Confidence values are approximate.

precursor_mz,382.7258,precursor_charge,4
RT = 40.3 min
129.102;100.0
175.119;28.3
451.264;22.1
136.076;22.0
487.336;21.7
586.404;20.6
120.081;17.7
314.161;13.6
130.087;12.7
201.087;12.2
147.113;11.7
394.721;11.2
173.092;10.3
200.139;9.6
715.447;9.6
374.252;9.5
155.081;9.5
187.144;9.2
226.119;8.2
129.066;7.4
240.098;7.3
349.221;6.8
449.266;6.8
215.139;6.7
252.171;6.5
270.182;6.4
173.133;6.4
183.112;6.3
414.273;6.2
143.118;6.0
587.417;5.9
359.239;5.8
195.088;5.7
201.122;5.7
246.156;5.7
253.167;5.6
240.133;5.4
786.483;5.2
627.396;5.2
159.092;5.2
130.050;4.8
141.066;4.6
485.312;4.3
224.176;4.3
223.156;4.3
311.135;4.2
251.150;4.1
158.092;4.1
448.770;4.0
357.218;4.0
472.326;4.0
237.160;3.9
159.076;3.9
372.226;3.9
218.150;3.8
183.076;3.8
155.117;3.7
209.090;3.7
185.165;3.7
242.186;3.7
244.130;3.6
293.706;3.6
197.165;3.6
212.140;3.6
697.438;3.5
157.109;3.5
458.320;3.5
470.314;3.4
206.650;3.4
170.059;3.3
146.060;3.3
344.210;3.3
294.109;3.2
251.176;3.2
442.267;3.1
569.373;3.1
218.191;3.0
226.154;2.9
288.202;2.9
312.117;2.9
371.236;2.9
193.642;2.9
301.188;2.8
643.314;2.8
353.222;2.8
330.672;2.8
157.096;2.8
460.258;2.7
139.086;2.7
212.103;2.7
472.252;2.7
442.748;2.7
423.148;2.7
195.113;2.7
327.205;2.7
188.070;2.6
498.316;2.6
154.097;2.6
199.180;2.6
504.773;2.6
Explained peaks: y1-18 = 129.10, y1-17 = 130.09, y1 = 147.11, b2-17 = 183.11, b2 = 200.14, y2-17 = 201.12, y2 = 218.15, y5^2 = 293.71, b3 = 301.19, y6-18^2 = 349.22, y3 = 374.25, b4 = 414.27, y8-18^2 = 448.77, y8-17^2 = 449.27, y4-17 = 470.31, b5 = 485.31, y4 = 487.34, y5-17 = 569.37, y5 = 586.40, y6-18 = 697.44, y6 = 715.45, y7 = 786.48
First choice: AKTLAEQAEVLRAK (prob. 99%)
Theoretical neutral mass: 1526.8780 Da; Intensity explained: 38%; Order not shown by the fragments: A1-K2, E6-Q7

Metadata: Digestion: trypsin. Precursors were fragmented using HCD; instrument: Q Exactive.